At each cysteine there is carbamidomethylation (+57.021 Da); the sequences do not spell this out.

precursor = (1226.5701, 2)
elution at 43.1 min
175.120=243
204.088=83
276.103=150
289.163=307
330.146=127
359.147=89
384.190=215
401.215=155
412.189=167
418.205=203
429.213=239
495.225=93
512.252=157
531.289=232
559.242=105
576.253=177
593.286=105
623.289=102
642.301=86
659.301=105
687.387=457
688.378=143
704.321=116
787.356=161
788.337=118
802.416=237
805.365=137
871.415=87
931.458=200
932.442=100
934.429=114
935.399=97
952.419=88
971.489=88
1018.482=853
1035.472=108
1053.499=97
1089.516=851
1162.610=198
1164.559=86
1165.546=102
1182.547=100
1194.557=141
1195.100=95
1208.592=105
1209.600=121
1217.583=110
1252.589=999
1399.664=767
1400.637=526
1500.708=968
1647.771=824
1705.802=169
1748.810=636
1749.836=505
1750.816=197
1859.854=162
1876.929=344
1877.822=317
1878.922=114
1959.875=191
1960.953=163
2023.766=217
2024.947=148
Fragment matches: 175.120 (y1 +R) | 289.163 (y2 +N) | 418.205 (y3 +E) | 531.289 (y4 +L) | 687.387 (y5 +K[+27.9949]) | 802.416 (y6 +D) | 931.458 (y7 +E) | 1018.482 (y8 +S) | 1089.516 (y9 +A) | 1252.589 (y10 +Y) | 1399.664 (y11 +F) | 1500.708 (y12 +T) | 1647.771 (y13 +F) | 1748.810 (y14 +T) | 330.146 (b4) | 429.213 (b5 +V) | 576.253 (b6 +M[+15.9949]) | 704.321 (b7 +Q) | 805.365 (b8 +T) | 952.419 (b9 +F) | 1859.854 (y15-NH3) | 1053.499 (y17-NH3(2+)) | 412.189 (b5-NH3) | 512.252 (b6-CH4SO) | 787.356 (b8-H2O) | 788.337 (b8-NH3) | 934.429 (b9-H2O) | 935.399 (b9-NH3) | 1035.472 (b10-H2O) | 1182.547 (b11-H2O) | 401.215 (a5) | 1217.583 (precursor-H2O(2+)) | 276.103 (internal-M[+15.9949]Q)
Top candidate: AGSNVM[+15.9949]QTFTFYASEDK[+27.9949]LENR
Match confidence: 0.90
Modifications: oxidation on M6 and formylation on K17 | Theoretical neutral mass: 2451.1013 Da | Error: +9.9 ppm | Bond coverage: 17 of 20 | Source protein: Betaine--homocysteine S-methyltransferase 1 (BHMT, Q93088) | Location: 66-86 | Organism: Homo sapiens

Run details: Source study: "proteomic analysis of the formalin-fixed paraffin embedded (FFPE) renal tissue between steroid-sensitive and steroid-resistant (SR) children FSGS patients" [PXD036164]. Sample origin: Homo sapiens. Protein cleavage by trypsin. Spectra were recorded on Q Exactive HF using HCD fragmentation.